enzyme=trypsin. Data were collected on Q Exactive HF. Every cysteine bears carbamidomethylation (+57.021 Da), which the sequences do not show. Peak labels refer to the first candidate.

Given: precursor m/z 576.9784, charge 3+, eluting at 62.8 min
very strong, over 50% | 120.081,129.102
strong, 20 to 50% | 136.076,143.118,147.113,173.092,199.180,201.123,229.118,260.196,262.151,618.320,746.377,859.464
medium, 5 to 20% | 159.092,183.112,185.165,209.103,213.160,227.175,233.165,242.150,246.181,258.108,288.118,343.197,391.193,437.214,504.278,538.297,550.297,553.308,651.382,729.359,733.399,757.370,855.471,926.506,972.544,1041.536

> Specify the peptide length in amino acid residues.
16 residues.

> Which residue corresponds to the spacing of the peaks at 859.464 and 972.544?
Difference 113.080, in line with leucine or isoleucine (L/I) (residue mass 113.084).

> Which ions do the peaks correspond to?
mz,ion
262.151,y2+ +SR
391.193,y3+ +E
504.278,y4+ +L
618.320,y5+ +N
746.377,y6+ +Q
859.464,y7+ +L
972.544,y8+ +L
258.108,b3+ +AEG
757.370,b8+
729.359,y6-NH3+
173.092,a2+
288.118,int. TGE

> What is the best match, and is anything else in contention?
  AEGITGEVLLQNLESR [very high, 99%]